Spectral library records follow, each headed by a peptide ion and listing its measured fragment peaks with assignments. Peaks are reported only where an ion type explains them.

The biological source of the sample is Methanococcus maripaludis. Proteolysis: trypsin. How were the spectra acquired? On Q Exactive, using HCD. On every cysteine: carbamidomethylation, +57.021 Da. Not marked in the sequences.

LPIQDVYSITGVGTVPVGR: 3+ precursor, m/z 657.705
136.076 -> 77 [imm. Y]
157.097 -> 35 [internal-GV]
159.077 -> 59 [internal-TG]
169.134 -> 52 [internal-VP-CO]
173.129 -> 56 [internal-SI-CO]
175.119 -> 70 [y(1)]
183.150 -> 79 [a(2)]
197.129 -> 87 [internal-VP]
201.124 -> 22 [internal-SI]
211.145 -> 63 [b(2)]
214.635 -> 64 [y(4)++]
215.140 -> 30 [internal-IT]
232.141 -> 34 [y(2)]
240.135 -> 53 [internal-TGV-H2O]
254.151 -> 27 [internal-PVG]
258.145 -> 33 [internal-TGV]
315.167 -> 32 [internal-TGVG]
331.209 -> 24 [y(3)]
334.198 -> 25 [y(7)-H2O++]
339.203 -> 124 [internal-PIQ]
343.162 -> 38 [internal-QDV]
410.252 -> 29 [y(4)-H2O]
411.236 -> 130 [y(4)-NH3]
428.263 -> 760 [y(4)]
452.288 -> 32 [b(4)]
454.231 -> 142 [internal-PIQD]
527.331 -> 165 [y(5)]
553.299 -> 118 [internal-PIQDV]
567.315 -> 68 [b(5)]
628.379 -> 266 [y(6)]
638.389 -> 37 [a(6)]
666.384 -> 156 [b(6)]
667.389 -> 231 [y(7)-H2O]
685.400 -> 999 [y(7)]
716.362 -> 74 [internal-PIQDVY]
766.460 -> 34 [y(8)-H2O]
784.471 -> 112 [y(8)]
801.455 -> 23 [a(7)]
823.480 -> 103 [y(9)-H2O]
829.447 -> 117 [b(7)]
841.491 -> 288 [y(9)]
898.467 -> 249 [b(8)-H2O]
916.479 -> 179 [b(8)]
924.528 -> 86 [y(10)-H2O]
942.538 -> 168 [y(10)]
1011.554 -> 44 [b(9)-H2O]
1029.561 -> 32 [b(9)]
1169.625 -> 28 [b(11)-H2O]
1187.634 -> 43 [b(11)]
Conf.: 98%

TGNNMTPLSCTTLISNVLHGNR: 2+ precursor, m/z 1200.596
175.120 -> 81 [y(1)]
289.163 -> 23 [y(2)]
346.184 -> 206 [y(3)]
370.137 -> 47 [b(4)-NH3]
387.163 -> 66 [b(4)]
483.244 -> 222 [y(4)]
501.177 -> 56 [b(5)-NH3]
518.204 -> 78 [b(5)]
596.328 -> 165 [y(5)]
601.241 -> 80 [b(6)-H2O]
602.225 -> 94 [b(6)-NH3]
619.252 -> 89 [b(6)]
695.398 -> 52 [y(6)]
786.404 -> 27 [y(14)++]
809.440 -> 67 [y(7)]
812.363 -> 23 [b(8)-NH3]
829.386 -> 26 [b(8)]
891.472 -> 162 [y(16)++]
896.472 -> 350 [y(8)]
941.995 -> 55 [y(17)++]
1009.556 -> 194 [y(9)]
1122.641 -> 96 [y(10)]
1191.593 -> 36 [precursor-H2O++]
1192.087 -> 100 [precursor-NH3++]
1223.689 -> 107 [y(11)]
1324.737 -> 106 [y(12)]
1484.767 -> 151 [y(13)]
1554.772 -> 24 [y(14)-NH3]
1571.800 -> 250 [y(14)]
1684.883 -> 49 [y(15)]
1763.929 -> 50 [y(16)-H2O]
1764.919 -> 76 [y(16)-NH3]
1781.938 -> 999 [y(16)]
1882.987 -> 155 [y(17)]
2014.026 -> 24 [y(18)]
2055.008 -> 29 [b(19)]
Conf.: 99%

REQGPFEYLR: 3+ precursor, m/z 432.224
101.072 -> 40 [imm. Q]
102.056 -> 99 [imm. E]
112.087 -> 41 [imm. R-NH3]
120.081 -> 83 [imm. F]
136.076 -> 155 [imm. Y]
158.093 -> 84 [y(1)-NH3]
175.120 -> 480 [y(1)]
207.609 -> 66 [b(3)++]
271.177 -> 104 [y(2)-NH3]
286.152 -> 95 [b(2)]
288.204 -> 153 [y(2)]
386.215 -> 37 [a(3)]
412.721 -> 41 [y(6)++]
414.211 -> 125 [b(3)]
443.238 -> 172 [a(4)]
451.267 -> 344 [y(3)]
453.221 -> 37 [b(4)-H2O]
454.205 -> 90 [b(4)-NH3]
471.232 -> 999 [b(4)]
562.300 -> 105 [y(4)-H2O]
580.310 -> 450 [y(4)]
687.359 -> 81 [a(6)]
715.355 -> 104 [b(6)]
727.379 -> 305 [y(5)]
824.433 -> 34 [y(6)]
844.396 -> 41 [b(7)]
Conf.: 99%

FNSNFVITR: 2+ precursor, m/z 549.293
86.097 -> 81 [imm. L/I]
87.056 -> 36 [imm. N]
120.081 -> 999 [imm. F]
175.119 -> 193 [y(1)]
234.124 -> 65 [a(2)]
245.093 -> 144 [b(2)-NH3]
259.141 -> 35 [y(2)-NH3]
262.119 -> 211 [b(2)]
276.167 -> 125 [y(2)]
331.141 -> 31 [b(3)-H2O]
349.151 -> 75 [b(3)]
389.252 -> 270 [y(3)]
446.166 -> 39 [b(4)-NH3]
488.320 -> 269 [y(4)]
635.389 -> 232 [y(5)]
749.433 -> 140 [y(6)]
818.456 -> 29 [y(7)-H2O]
819.438 -> 29 [y(7)-NH3]
836.464 -> 499 [y(7)]
933.483 -> 37 [y(8)-NH3]
950.507 -> 109 [y(8)]
Conf.: 99%

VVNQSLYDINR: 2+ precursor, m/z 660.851
101.072 -> 49 [imm. Q]
136.076 -> 71 [imm. Y]
171.150 -> 912 [a(2)]
175.120 -> 254 [y(1)]
199.145 -> 394 [b(2)]
214.119 -> 87 [internal-VN]
243.109 -> 368 [internal-NQ]
272.136 -> 95 [y(2)-NH3]
289.163 -> 147 [y(2)]
312.131 -> 103 [internal-NQS-H2O]
313.188 -> 129 [b(3)]
330.142 -> 77 [internal-NQS]
342.179 -> 57 [internal-VNQ]
402.247 -> 381 [y(3)]
495.755 -> 65 [y(8)-H2O++]
517.275 -> 282 [y(4)]
680.338 -> 659 [y(5)]
793.422 -> 474 [y(6)]
862.442 -> 47 [y(7)-H2O]
880.454 -> 999 [y(7)]
990.501 -> 48 [y(8)-H2O]
991.488 -> 141 [y(8)-NH3]
1008.513 -> 246 [y(8)]
1105.532 -> 147 [y(9)-NH3]
1122.557 -> 652 [y(9)]
1221.626 -> 50 [y(10)]
Conf.: 99%